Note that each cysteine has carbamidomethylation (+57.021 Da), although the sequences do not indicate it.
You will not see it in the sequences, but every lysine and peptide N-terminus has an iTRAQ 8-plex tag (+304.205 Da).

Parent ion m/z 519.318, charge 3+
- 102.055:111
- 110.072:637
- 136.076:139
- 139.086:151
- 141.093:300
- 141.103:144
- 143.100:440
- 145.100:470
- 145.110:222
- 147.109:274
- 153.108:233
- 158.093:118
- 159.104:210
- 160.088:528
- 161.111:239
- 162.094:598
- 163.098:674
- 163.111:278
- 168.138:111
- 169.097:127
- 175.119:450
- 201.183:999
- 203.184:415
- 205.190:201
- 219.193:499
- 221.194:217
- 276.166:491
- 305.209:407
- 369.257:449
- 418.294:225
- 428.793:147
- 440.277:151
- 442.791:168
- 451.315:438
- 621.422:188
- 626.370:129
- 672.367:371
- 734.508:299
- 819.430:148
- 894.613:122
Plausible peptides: {"KFPAVETR": "98%"}
Calculated mass: 1554.9343 Da; Intensity explained: 22%; Cleavages seen: 4 of 7; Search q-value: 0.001; Protein: Nck-associated protein 1 (NCKAP1, Q9Y2A7); Protein positions: 63-70; Order taken from the database: P3-E6
Matched peaks:
imm. E 102.055
y1-NH3 158.093
y1 175.119
y2 276.166
cleaved tag 305.209
b1 2+ 369.257
b2 2+ 442.791
y6 672.367
y7 819.430

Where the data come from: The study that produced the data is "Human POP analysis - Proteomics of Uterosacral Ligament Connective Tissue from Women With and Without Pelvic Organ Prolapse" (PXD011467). The sample is from Homo sapiens. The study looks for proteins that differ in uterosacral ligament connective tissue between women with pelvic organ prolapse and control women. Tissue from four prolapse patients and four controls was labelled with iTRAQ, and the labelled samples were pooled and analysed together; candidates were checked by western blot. Protein digestion was performed with trypsin. The instrument used was Q Exactive.